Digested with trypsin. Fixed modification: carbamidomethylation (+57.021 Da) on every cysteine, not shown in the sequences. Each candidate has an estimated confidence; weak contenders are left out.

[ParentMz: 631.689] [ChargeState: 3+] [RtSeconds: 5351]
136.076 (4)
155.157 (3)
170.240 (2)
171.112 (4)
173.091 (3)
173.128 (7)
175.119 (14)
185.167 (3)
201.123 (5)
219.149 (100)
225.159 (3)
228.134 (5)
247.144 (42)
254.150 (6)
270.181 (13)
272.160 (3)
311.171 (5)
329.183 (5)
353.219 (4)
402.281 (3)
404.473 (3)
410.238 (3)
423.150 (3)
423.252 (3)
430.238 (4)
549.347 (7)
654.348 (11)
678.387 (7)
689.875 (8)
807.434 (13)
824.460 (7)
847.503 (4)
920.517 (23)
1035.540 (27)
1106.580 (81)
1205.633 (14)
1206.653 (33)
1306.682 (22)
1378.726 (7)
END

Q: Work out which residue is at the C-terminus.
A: It is arginine (R).

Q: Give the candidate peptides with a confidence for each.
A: FVLGVATVADLEEFVKR 0.99

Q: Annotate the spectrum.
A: 175.12 -> y1+, 402.28 -> y3+, 549.35 -> y4+, 678.39 -> y5+, 807.43 -> y6+, 920.52 -> y7+, 1035.54 -> y8+, 1106.58 -> y9+, 1205.63 -> y10+, 1306.68 -> y11+, 247.14 -> b2+, 219.15 -> a2+, 171.11 -> int LG, 173.09 -> int AT, 173.13 -> int TV-CO, 201.12 -> int TV, 228.13 -> int GVA, 254.15 -> int VAT-H2O, 270.18 -> int VLG, 272.16 -> int VAT, 329.18 -> int GVAT

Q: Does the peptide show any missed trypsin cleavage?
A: Missed cleavages: 1; C-terminal to K16.

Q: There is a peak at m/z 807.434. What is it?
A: Assignment for m/z 807.434: y6+, i.e. the last 6 residues (EEFVKR), charge 1+.

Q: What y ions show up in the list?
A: y1, y3, y4, y5, y6, y7, y8, y9, y10 and y11.